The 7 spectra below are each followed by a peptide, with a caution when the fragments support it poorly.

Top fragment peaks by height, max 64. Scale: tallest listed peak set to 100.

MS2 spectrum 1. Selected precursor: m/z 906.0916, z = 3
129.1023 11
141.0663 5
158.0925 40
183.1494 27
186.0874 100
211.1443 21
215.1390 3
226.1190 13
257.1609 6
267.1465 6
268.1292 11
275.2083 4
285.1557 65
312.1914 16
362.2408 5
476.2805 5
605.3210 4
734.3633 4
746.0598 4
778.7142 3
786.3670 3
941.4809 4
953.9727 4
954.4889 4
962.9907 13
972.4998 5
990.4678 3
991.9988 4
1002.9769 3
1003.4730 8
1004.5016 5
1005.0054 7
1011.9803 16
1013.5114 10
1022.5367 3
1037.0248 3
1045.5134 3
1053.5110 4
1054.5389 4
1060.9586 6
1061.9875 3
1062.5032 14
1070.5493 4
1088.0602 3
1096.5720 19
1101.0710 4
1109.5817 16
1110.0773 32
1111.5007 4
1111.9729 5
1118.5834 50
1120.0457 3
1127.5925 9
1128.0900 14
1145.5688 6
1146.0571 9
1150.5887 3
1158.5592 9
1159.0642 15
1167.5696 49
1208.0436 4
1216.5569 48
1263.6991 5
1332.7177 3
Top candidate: NAVPITPTLNREQLS[+79.9663]TS[+79.9663]EENSKK
Confidence: very weak, 25%
Other possibilities: NAVPITPTLNREQLS[+79.9663]T[+79.9663]SEENSKK, very weak, 20%; NAVPITPT[+79.9663]LNREQLS[+79.9663]TSEENSKK, very weak, 15%; NAVPITPTLNREQLST[+79.9663]S[+79.9663]EENSKK, very weak, 10%
Fragment ions under the best match:
129.1023	y(1)-H2O
158.0925	a(2)
183.1494	int(PI-CO)
186.0874	b(2)
211.1443	int(PI)
215.1390	int(IT)
257.1609	a(3)
267.1465	b(3)-H2O
268.1292	b(3)-NH3
275.2083	y(2)
285.1557	b(3)
312.1914	int(PIT)
362.2408	y(3)
476.2805	y(4)
605.3210	y(5)
734.3633	y(6)
1011.9803	y(17)-H3PO4++
1060.9586	y(17)++
1062.5032	y(18)-H3PO4++
1111.5007	y(18)++
1111.9729	b(19)-H2O++
1167.5696	y(20)-H3PO4++
1208.0436	y(20)-NH3++
1216.5569	y(20)++

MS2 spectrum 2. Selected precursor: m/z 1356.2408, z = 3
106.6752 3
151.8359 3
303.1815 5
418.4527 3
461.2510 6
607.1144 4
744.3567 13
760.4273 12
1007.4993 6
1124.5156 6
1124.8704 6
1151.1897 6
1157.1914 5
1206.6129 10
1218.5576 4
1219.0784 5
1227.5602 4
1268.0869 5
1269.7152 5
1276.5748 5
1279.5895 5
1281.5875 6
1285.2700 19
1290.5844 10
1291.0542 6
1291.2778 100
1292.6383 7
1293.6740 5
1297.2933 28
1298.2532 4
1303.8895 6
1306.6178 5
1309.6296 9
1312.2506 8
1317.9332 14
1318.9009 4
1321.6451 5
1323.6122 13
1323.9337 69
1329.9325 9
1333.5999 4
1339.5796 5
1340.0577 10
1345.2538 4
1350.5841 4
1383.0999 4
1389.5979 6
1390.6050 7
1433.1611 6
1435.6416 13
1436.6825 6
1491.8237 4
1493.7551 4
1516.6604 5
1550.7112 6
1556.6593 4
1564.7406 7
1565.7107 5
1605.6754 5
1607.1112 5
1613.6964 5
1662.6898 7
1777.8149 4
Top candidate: TGGIGDSRPPS[+79.9663]FHPHAGGGS[+79.9663]QENLDNDTETDSLVSAQR
Confidence: weak, 60%
Other possibilities: T[+79.9663]GGIGDSRPPSFHPHAGGGS[+79.9663]QENLDNDTETDSLVSAQR, very weak, 15%; TGGIGDS[+79.9663]RPPSFHPHAGGGS[+79.9663]QENLDNDTETDSLVSAQR, very weak, 10%
Taxon: Homo sapiens
Fragment ions under the best match:
303.1815	y(2)
461.2510	y(4)
744.3567	b(8)
760.4273	y(7)
1007.4993	b(11)-H3PO4
1206.6129	y(11)
1290.5844	y(25)-H3PO4++
1291.0542	y(24)++
1321.6451	y(12)
1323.6122	precursor-H3PO4+++
1339.5796	y(25)++
1350.5841	precursor-NH3+++
1389.5979	b(13)
1390.6050	b(13) isotope
1435.6416	y(13)
1550.7112	y(14)
1556.6593	y(28)-NH3++
1605.6754	b(15)-H2O
1613.6964	y(29)++
1777.8149	y(16)

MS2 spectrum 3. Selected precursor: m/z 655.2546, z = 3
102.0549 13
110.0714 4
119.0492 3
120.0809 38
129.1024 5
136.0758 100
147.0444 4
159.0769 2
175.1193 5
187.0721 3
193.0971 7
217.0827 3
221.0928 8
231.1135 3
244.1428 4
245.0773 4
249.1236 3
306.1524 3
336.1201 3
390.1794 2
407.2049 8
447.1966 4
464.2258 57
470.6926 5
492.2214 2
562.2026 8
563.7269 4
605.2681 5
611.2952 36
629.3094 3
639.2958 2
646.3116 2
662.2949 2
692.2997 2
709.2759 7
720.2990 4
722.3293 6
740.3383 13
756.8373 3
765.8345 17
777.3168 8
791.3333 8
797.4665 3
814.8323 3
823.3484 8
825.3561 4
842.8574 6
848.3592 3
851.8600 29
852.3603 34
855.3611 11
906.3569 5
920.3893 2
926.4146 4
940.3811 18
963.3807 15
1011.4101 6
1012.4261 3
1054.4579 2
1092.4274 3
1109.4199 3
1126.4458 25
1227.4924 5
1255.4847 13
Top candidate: YGDFRADDADEFGYS[+79.9663]R
Confidence: very strong, 99%
Other possibilities: -
Cleavages seen: 10 of 15
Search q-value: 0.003
Taxon: Homo sapiens
Stretches of unproven order: Y1-G2, F4-R5, A6-D7, G13-S15
Fragment ions:
102.0549	immonium E
120.0809	immonium F
136.0758	immonium Y
159.0769	int(AD-CO)
175.1193	y(1)
187.0721	int(AD)
193.0971	a(2)
217.0827	int(DE-CO)
221.0928	b(2)
244.1428	y(2)-H3PO4
245.0773	int(DE)
306.1524	y(5)-H3PO4++
336.1201	b(3)
407.2049	y(3)-H3PO4
464.2258	y(4)-H3PO4
470.6926	b(8)++
562.2026	y(4)
563.7269	b(10)++
611.2952	y(5)-H3PO4
639.2958	b(5)
692.2997	y(12)-H3PO4++
709.2759	y(5)
740.3383	y(6)-H3PO4
765.8345	y(13)-H3PO4++
814.8323	y(13)++
823.3484	y(14)-H3PO4++
825.3561	b(7)
851.8600	y(15)-H3PO4++
852.3603	y(15)-H3PO4++ isotope
855.3611	y(7)-H3PO4
940.3811	b(8)
1011.4101	b(9)
1109.4199	b(10)-NH3
1126.4458	b(10)
1227.4924	y(11)-H3PO4
1255.4847	b(11)

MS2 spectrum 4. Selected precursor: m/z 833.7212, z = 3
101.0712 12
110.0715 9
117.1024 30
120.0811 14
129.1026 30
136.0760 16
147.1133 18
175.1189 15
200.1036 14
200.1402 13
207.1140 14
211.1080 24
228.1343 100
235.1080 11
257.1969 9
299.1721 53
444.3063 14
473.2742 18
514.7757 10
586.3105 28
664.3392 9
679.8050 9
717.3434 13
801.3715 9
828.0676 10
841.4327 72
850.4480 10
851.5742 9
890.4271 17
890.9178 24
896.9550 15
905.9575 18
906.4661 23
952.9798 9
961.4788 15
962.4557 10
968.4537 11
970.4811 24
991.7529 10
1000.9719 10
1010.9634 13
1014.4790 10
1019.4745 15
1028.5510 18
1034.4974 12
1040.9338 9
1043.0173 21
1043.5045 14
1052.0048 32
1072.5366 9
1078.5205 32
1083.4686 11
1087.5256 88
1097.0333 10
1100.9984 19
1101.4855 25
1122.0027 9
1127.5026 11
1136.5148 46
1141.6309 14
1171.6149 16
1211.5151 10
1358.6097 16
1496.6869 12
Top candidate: VQAYEEPSVASS[+79.9663]PNGKESDLRR
Confidence: moderate, 80%
Other possibilities: VQAYEEPSVAS[+79.9663]SPNGKESDLRR, very weak, 10%
Taxon: Homo sapiens
Fragment ions under the best match:
101.0712	immonium Q
136.0760	immonium Y
175.1189	y(1)
200.1036	int(QA)
200.1402	a(2)
207.1140	int(AY-CO)
211.1080	b(2)-NH3
228.1343	b(2)
235.1080	int(AY)
299.1721	b(3)
444.3063	y(3)
586.3105	y(10)++
664.3392	y(12)-H3PO4++
841.4327	y(16)-H3PO4++
890.4271	y(16)++
905.9575	y(17)-H3PO4++
906.4661	y(17)-H3PO4++ isotope
970.4811	y(18)-H3PO4++
1010.9634	y(18)-NH3++
1019.4745	y(18)++
1052.0048	y(19)-H3PO4++
1087.5256	y(20)-H3PO4++
1100.9984	y(19)++
1127.5026	y(20)-H2O++
1136.5148	y(20)++
1171.6149	y(10)
1496.6869	y(13)

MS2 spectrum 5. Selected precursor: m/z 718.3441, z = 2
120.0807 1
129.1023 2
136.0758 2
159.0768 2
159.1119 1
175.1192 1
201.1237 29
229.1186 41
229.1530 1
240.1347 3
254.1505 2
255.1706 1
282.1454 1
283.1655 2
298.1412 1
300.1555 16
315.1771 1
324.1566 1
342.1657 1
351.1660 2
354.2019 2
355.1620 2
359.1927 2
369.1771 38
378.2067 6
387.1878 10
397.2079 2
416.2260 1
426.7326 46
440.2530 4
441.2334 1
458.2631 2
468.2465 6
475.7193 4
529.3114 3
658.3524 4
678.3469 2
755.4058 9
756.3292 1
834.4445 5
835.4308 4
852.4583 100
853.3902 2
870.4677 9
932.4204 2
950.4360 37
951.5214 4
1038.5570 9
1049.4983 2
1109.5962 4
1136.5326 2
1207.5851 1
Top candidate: DLASVPPELTAS[+79.9663]R
Confidence: moderate, 80%
Other possibilities: DLASVPPELT[+79.9663]ASR, very weak, 20%
Taxon: Homo sapiens
Fragment ions under the best match:
159.0768	int(AS)
175.1192	y(1)
201.1237	a(2)
229.1186	b(2)
282.1454	b(3)-H2O
300.1555	b(3)
315.1771	y(3)-H3PO4
324.1566	int(PPE)
359.1927	a(4)
369.1771	b(4)-H2O
378.2067	y(7)-H3PO4++
387.1878	b(4)
416.2260	y(4)-H3PO4
426.7326	y(8)-H3PO4++
441.2334	int(PELT)
468.2465	b(5)-H2O
475.7193	y(8)++
529.3114	y(5)-H3PO4
658.3524	y(6)-H3PO4
755.4058	y(7)-H3PO4
756.3292	y(6)
852.4583	y(8)-H3PO4
853.3902	y(7)
932.4204	y(8)-H2O
950.4360	y(8)
951.5214	y(9)-H3PO4
1038.5570	y(10)-H3PO4
1049.4983	y(9)
1109.5962	y(11)-H3PO4
1136.5326	y(10)

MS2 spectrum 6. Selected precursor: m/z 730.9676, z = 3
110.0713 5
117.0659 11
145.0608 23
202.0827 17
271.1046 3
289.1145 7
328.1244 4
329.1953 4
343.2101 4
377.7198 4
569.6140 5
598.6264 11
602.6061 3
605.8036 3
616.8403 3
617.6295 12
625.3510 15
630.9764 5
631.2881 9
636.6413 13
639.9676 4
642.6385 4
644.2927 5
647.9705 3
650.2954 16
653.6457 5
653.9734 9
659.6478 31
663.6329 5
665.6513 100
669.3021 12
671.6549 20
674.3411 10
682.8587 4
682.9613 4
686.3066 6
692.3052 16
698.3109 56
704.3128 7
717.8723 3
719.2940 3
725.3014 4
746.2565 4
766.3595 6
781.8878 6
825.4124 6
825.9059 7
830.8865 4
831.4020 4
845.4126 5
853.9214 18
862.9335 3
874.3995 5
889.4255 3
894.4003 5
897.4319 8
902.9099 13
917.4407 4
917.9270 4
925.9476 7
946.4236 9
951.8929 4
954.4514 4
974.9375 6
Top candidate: SGGSGSES[+79.9663]DHTTRS[+79.9663]SLRGPR
Confidence: weak, 50%
Other possibilities: SGGSGSES[+79.9663]DHTTRSS[+79.9663]LRGPR, very weak, 30%; SGGSGSES[+79.9663]DHT[+79.9663]TRSSLRGPR, very weak, 10%; SGGSGSES[+79.9663]DHTT[+79.9663]RSSLRGPR, very weak, 10%
Taxon: Homo sapiens
Fragment ions under the best match:
110.0713	immonium H
117.0659	a(2)
145.0608	b(2)
202.0827	b(3)
271.1046	b(4)-H2O
289.1145	b(4)
328.1244	b(5)-H2O
329.1953	y(3)
343.2101	y(6)++
377.7198	y(7)-H3PO4++
605.8036	y(10)++
625.3510	y(11)-H3PO4++
674.3411	y(11)++
682.8587	y(12)-H3PO4++
698.3109	precursor-H3PO4+++
725.3014	precursor-NH3+++
746.2565	b(9)-H3PO4
766.3595	y(13)-H3PO4++
830.8865	y(14)-H3PO4++
874.3995	y(15)-H3PO4++
902.9099	y(16)-H3PO4++
946.4236	y(17)-H3PO4++
951.8929	y(16)++
974.9375	y(18)-H3PO4++

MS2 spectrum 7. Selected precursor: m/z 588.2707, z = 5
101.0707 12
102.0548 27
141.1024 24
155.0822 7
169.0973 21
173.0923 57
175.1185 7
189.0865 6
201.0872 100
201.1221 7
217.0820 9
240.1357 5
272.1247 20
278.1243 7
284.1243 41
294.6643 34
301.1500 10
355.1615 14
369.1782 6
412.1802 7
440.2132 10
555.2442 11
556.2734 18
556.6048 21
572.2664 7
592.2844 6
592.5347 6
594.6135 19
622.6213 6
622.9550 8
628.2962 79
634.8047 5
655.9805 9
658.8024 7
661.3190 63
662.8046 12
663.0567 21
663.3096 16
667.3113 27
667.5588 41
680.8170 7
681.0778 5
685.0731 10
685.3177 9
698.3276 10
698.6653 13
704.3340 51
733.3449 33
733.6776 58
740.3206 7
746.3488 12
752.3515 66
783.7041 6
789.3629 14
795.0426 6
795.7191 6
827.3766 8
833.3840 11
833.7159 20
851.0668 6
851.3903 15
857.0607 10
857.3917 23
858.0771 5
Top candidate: AEAPADQGSEVTDNQREEAVHDQRER
Confidence: very strong, 98%
Other possibilities: -
Cleavages seen: 15 of 25
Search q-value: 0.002
Taxon: Homo sapiens
Stretches of unproven order: A1-E2, N14-R16, E17-D22, Q23-E25
Fragment ions:
101.0707	immonium Q
102.0548	immonium E
141.1024	int(AP-CO)
169.0973	int(AP)
173.0923	a(2)
175.1185	y(1)
189.0865	int(SE-CO)
201.0872	b(2)
201.1221	int(VT)
217.0820	int(SE)
240.1357	int(APA)
272.1247	b(3)
284.1243	int(PAD)
294.6643	y(4)++
355.1615	int(APAD)
369.1782	b(4)
412.1802	int(PADQ)
440.2132	b(5)
555.2442	b(6)
556.2734	y(13)+++
556.6048	y(13)+++ isotope
594.6135	y(14)+++
628.2962	y(15)+++
634.8047	y(10)++
661.3190	y(16)+++
704.3340	y(17)+++
733.3449	y(18)+++
733.6776	y(18)+++ isotope
740.3206	b(8)
752.3515	y(19)+++
795.0426	y(20)+++
833.3840	y(21)+++
833.7159	y(21)+++ isotope
857.0607	y(22)+++
857.3917	y(22)+++ isotope

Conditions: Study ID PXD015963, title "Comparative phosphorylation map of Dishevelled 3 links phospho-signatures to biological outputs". Taxonomy: Homo sapiens. For digestion, trypsin was used. Spectra were recorded on LTQ Orbitrap Elite using HCD fragmentation.